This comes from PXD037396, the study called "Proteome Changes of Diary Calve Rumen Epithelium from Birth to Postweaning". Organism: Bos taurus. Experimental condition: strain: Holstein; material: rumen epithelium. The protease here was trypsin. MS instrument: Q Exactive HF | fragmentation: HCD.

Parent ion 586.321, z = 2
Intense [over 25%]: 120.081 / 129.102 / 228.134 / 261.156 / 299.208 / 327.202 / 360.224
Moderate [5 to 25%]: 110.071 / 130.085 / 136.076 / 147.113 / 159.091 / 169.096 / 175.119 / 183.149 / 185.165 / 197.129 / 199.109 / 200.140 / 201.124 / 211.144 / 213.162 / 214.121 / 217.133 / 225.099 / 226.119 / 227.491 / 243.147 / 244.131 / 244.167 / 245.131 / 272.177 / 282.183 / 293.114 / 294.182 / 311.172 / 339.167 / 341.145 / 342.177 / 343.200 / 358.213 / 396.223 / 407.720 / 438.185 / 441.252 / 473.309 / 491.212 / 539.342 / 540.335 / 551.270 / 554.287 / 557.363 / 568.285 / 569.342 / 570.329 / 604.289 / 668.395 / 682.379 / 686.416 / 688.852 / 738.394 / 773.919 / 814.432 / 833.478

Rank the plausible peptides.
LPFPIIDDKN
Probability: 0.98

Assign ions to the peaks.
  120.081 imm F
  183.149 a2
  211.144 b2
  243.147 y2-H2O
  244.131 y2-NH3
  261.156 y2
  358.213 b3
  407.720 y7 2+
  491.212 y4
  604.289 y5
  682.379 internal-PIIDDK
  814.432 y7

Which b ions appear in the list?
b2 and b3.